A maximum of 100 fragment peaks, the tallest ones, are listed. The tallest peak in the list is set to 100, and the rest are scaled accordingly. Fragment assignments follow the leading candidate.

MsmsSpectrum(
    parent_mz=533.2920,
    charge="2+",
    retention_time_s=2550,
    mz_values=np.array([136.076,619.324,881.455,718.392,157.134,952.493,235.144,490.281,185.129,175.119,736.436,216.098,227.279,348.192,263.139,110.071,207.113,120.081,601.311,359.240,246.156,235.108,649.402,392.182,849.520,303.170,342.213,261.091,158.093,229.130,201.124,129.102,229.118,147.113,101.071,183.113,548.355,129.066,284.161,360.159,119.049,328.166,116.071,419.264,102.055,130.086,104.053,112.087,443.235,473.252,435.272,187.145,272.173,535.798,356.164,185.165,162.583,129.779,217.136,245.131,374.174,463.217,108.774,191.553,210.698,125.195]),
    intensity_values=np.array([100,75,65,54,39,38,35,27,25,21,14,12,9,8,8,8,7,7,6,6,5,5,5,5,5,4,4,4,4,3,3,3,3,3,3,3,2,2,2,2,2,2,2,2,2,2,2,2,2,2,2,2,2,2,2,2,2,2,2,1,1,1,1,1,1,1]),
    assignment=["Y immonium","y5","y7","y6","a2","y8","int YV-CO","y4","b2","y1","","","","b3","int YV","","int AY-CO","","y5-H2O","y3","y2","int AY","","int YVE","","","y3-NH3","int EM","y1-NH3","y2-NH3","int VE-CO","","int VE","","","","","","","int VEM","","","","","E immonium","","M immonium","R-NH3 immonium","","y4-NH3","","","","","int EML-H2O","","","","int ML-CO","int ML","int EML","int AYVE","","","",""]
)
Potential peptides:
1) LAYVEMLAR: confident
Chemical formula: C48H80N12O13S | Monoisotopic mass: 1064.5689 Da | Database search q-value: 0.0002 | Observed mass: 1064.569 Da | Peptide ends: one end was not made by the enzyme | Residues whose order the peaks leave open: none

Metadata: The proteins were cleaved with trypsin. Fragmentation by HCD.